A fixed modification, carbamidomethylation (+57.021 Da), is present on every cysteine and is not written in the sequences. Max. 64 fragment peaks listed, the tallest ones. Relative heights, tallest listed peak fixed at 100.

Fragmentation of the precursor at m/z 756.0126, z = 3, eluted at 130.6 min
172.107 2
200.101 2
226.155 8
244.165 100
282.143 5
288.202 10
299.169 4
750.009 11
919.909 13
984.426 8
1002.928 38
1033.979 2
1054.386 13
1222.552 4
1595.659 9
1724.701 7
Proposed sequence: QAVESCEAFLEAERASEDPK (low)
Measured neutral mass: 2265.016 Da
Fragment ions:
172.107: a_2
200.101: b_2
226.155: y_2-H2O
244.165: y_2
282.143: b_3-NH3
299.169: b_3
750.009: parent-H2O+++
919.909: y_16++
984.426: y_17++
1002.928: b_18-H2O++

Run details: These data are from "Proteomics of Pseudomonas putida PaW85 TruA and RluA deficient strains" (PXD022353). Sample organism: Pseudomonas putida KT2440. Recorded for this sample: strain: PaW85 (KT2440 isogenic); material: whole cells; genotype: rluA deletion; medium: M9 glucose + casamino acids; time: mid-log phase. The peptides come from proteins digested with trypsin. Spectrometer: LTQ Orbitrap XL.